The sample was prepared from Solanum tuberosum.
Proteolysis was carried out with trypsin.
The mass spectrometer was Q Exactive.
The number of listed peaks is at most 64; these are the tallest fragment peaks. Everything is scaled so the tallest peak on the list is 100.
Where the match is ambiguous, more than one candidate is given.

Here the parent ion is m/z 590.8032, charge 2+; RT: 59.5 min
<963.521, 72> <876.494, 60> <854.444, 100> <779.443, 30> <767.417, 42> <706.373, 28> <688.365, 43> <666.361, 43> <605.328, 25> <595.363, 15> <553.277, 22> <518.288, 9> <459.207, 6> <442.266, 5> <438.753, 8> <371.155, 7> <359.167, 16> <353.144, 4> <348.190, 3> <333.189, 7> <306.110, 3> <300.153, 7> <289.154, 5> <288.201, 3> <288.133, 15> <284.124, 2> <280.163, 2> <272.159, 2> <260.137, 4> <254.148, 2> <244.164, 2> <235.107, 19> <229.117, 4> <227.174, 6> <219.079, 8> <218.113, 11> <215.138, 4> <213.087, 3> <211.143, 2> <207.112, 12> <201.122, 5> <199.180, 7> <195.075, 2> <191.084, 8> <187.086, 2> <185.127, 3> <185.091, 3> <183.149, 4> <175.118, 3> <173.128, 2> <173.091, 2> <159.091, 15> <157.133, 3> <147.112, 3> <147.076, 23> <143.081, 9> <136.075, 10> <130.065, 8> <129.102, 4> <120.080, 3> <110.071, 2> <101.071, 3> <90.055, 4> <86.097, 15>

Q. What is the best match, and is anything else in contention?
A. YALTGVTWAAGA
Confidence in the match: 99%
Also possible: none close

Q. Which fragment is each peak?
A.
  90.055 y1
  147.076 y2
  218.113 y3
  235.107 b2
  348.190 b3
  605.328 b6
  706.373 b7
  688.365 b7-H2O
  207.112 a2
  254.148 internal LTG-H2O
  272.159 internal LTG
  359.167 internal TWA
  86.097 L/I immonium
  136.075 Y immonium
  159.091 W immonium